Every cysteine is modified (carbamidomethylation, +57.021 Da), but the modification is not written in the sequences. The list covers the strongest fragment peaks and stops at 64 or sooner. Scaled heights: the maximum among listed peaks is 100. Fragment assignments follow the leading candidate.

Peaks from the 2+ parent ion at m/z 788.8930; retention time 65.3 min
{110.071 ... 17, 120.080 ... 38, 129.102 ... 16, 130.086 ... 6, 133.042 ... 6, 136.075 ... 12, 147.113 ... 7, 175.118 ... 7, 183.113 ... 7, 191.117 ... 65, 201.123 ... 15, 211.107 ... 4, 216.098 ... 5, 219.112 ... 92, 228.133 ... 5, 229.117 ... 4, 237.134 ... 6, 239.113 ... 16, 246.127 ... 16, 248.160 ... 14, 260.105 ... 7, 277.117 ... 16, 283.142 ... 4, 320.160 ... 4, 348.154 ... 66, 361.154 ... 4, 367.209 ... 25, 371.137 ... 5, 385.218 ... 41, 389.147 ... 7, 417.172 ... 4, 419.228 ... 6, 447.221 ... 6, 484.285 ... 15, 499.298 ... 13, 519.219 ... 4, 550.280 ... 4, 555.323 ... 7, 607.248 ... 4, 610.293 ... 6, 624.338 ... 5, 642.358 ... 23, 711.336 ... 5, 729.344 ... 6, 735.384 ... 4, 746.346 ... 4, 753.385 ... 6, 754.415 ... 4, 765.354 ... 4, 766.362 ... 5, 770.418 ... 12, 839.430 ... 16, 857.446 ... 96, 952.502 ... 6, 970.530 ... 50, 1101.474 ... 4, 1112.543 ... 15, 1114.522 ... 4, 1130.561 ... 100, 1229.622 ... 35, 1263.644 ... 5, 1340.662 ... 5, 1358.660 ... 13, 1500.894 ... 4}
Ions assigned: y1 +K = 147.113, y2 +T = 248.160, y3 +H = 385.218, y4 +V = 484.285, y5 +A = 555.323, y6 +S = 642.358, y7 +Q = 770.418, y8 +S = 857.446, y9 +I = 970.530, y10 +C = 1130.561, y11 +V = 1229.622, y12 +E = 1358.660, b2 +AF = 219.112, b3 +E = 348.154, b4 +V = 447.221, b5 +C = 607.248, y1-H2O = 129.102, y1-NH3 = 130.086, y3-H2O = 367.209, y6-H2O = 624.338, y8-H2O = 839.430, y10-H2O = 1112.543, y12-H2O = 1340.662, a2 = 191.117, a3 = 320.160, a4 = 419.228, int(IS-H2O) = 183.113, int(IS) = 201.123, int(EV-H2O) = 211.107, int(SQ) = 216.098, int(EV) = 229.117, int(VH) = 237.134, int(HT) = 239.113, int(VC) = 260.105, int(FE) = 277.117, int(CIS) = 361.154, int(EVC-H2O) = 371.137, int(EVC) = 389.147, immonium H = 110.071, immonium F = 120.080, immonium C(cam) = 133.042
Ranked matches:
1. AFEVCISQSAVHTK, probability 99%
Calculated mass: 1575.7715 Da
Mass error: -0.1 ppm
Matched intensity: 87%
Bond coverage: 12 of 13
Organism: Mytilus edulis
Order not fixed by the main ion series: A1-F2

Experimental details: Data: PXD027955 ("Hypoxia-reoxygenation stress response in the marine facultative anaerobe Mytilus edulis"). Biological source: Mytilus edulis. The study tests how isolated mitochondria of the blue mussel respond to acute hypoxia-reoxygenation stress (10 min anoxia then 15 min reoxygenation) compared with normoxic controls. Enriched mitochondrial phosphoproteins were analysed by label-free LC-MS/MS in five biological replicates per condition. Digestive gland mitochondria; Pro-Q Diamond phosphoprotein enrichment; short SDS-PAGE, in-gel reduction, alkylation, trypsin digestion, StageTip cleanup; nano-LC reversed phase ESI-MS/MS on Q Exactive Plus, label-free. Sample details: material: digestive gland mitochondria; extract: phosphoprotein enrichment; treatment: hypoxia-reoxygenation (10 min anoxia, 15 min reoxygenation). Digestion: trypsin.